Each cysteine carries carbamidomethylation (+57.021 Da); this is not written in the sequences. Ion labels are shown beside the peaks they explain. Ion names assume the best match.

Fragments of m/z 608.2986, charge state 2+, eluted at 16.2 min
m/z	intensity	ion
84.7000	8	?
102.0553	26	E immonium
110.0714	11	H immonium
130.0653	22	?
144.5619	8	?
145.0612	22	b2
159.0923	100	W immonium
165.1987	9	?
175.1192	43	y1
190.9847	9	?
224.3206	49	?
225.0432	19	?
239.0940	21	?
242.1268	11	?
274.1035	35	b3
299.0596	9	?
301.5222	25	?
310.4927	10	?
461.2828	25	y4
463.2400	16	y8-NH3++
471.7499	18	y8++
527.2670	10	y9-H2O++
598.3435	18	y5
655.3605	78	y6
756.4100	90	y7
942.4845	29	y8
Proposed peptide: SGEWTGHTGKR
Conf.: 99%
PTMs: none | Chemical formula: C51H78N18O17 | Theoretical neutral mass: 1214.5792 Da | Error: +2.8 ppm | Bond coverage: 7 of 10 | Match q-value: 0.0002 | Neutral mass: 1214.583 Da | Order taken from the database: S1-G2, T8-K10

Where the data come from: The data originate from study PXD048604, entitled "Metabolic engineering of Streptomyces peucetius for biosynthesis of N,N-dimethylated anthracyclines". The sample was taken from Streptomyces peucetius subsp. caesius. Proteolysis: trypsin. Spectra were recorded on Q Exactive HF using HCD fragmentation.